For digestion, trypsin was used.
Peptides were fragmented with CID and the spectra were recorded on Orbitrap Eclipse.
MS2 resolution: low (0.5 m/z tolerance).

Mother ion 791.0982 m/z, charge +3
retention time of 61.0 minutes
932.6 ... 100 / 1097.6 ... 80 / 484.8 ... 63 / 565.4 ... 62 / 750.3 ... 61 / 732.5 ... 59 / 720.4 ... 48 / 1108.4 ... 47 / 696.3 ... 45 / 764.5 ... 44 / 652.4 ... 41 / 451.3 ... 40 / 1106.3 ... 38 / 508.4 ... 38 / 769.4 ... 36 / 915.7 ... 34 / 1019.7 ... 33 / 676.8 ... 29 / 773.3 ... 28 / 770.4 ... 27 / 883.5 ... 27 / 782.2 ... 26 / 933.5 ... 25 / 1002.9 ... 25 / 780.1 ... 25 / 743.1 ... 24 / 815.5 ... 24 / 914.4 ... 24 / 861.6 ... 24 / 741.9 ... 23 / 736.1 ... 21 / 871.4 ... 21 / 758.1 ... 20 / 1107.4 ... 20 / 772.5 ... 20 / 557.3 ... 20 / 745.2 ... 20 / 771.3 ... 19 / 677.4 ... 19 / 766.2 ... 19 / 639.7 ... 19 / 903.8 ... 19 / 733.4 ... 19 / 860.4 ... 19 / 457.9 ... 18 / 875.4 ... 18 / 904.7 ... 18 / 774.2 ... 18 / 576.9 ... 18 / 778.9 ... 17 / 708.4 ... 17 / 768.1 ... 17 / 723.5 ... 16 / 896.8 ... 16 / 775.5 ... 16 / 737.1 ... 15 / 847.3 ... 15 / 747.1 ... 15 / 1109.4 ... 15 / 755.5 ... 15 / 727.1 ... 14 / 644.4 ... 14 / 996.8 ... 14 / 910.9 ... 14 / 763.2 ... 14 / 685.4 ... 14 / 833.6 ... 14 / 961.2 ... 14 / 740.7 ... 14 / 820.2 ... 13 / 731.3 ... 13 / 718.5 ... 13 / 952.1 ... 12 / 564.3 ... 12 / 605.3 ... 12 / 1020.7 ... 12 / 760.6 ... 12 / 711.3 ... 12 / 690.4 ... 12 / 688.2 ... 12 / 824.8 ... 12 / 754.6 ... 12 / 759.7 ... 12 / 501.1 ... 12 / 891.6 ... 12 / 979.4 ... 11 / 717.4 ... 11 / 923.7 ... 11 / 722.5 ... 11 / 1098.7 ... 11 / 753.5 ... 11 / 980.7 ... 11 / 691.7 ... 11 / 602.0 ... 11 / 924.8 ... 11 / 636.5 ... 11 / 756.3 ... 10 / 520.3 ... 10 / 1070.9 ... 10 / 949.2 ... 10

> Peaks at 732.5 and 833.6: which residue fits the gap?
For a gap of 101.1, the match is threonine (T), with residue mass 101.0.

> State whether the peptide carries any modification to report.
Yes, report a TMTpro tag on the N-terminus, carbamidomethylation on C13 and a TMTpro tag on K18.

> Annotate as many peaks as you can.
* 451.3 = y1 +K[TMTpro]
* 508.4 = y2 +G
* 565.4 = y3 +G
* 652.4 = y4 +S
* 723.5 = y5 +A
* 883.5 = y6 +C[Carbamidomethyl]
* 720.4 = y12 2+
* 732.5 = b4
* 833.6 = b5 +T
* 1019.7 = b7 +VS
* 860.4 = b14 2+
* 961.2 = b17 2+ +SGG
* 815.5 = b5-H2O
* 932.6 = b6 or b16 2+
* 733.4 = b4 isotope
* 1020.7 = b7 isotope

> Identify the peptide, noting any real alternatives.
[TMTpro]-LNTVTVSPDGSLC[Carbamidomethyl]ASGGK[TMTpro] (very strong)

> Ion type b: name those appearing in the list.
b4, b5, b7, b14 and b17.

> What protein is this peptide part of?
Small ribosomal subunit protein RACK1 (RACK1, P63244), residues 195 to 212.

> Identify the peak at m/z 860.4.
The ion b14 2+ accounts for m/z 860.4: the first 14 residues (LNTVTVSPDGSLCA), charge 2+.

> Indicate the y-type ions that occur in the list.
y1, y2, y3, y4, y5, y6 and y12.